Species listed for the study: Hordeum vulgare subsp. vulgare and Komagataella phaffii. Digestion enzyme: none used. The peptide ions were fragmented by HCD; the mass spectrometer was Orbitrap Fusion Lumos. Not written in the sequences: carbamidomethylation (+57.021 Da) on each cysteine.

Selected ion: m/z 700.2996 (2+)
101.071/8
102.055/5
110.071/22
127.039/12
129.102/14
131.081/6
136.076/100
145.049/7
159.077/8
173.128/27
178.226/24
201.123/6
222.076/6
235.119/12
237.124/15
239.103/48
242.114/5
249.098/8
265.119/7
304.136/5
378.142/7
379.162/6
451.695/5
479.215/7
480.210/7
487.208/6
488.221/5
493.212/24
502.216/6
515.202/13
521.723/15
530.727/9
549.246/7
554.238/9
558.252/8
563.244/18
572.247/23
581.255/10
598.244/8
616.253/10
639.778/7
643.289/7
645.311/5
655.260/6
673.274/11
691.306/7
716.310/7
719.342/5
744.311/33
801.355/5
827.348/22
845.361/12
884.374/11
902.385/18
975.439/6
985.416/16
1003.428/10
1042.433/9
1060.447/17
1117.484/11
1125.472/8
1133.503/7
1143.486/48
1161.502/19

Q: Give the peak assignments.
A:
239.103: y2
249.098: b2
378.142: b3
515.202: b4
616.253: b5
673.274: b6
744.311: b7
845.361: b8
902.385: b9
451.695: b9(2+)
1003.428: b10
502.216: b10(2+)
1060.447: b11
530.727: b11(2+)
1161.502: b12
581.255: b12(2+)
379.162: y4-18
480.210: y5-18
1133.503: y12-18
598.244: b5-18
655.260: b6-18
827.348: b8-18
884.374: b9-18
985.416: b10-18
493.212: b10-18(2+)
1042.433: b11-18
521.723: b11-18(2+)
1143.486: b12-18
572.247: b12-18(2+)
487.208: a4
975.439: a10
691.306: precursor-18(2+)
131.081: int(TG-28)
159.077: int(TG)
237.124: int(TY-28)
265.119: int(TY)
101.071: imm. Q
102.055: imm. E
110.071: imm. H
136.076: imm. Y

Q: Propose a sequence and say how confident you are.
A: (-17.03)-QHEHTGATGTGTYG, 0.99

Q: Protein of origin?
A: Dehydrin 5 (LOC123404494, A0A8I6Y881, Hordeum vulgare), residues 278 to 291 (other genes whose proteins hold it: 1).

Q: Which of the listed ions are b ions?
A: b2, b3, b4, b5, b6, b7, b8, b9, b10, b11 and b12.

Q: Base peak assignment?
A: It is imm. Y at m/z 136.076: the immonium ion of tyrosine.